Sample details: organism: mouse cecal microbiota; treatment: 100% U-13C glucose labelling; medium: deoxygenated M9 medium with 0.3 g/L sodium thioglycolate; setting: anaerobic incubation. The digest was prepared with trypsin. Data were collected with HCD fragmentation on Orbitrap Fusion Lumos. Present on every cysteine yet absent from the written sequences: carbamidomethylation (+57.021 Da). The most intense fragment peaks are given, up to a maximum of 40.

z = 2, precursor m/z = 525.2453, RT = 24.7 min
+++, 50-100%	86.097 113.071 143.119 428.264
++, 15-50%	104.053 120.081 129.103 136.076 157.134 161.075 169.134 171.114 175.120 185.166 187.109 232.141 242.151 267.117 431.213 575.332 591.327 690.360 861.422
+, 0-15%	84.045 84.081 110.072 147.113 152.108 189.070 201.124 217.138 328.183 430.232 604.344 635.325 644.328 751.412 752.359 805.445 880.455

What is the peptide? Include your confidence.
GMGNDFPVGR
Chance of being right: 0.99
Close rivals: -

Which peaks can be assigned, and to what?
104.05 (imm. M), 120.08 (imm. F), 161.08 (a2), 175.12 (y1), 189.07 (b2), 232.14 (y2), 428.26 (y4), 431.21 (y8++), 575.33 (y5), 690.36 (y6), 861.42 (y8)

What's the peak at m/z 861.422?
The ion at m/z 861.422 is y8, corresponding to the last 8 residues (GNDFPVGR), charge 1+.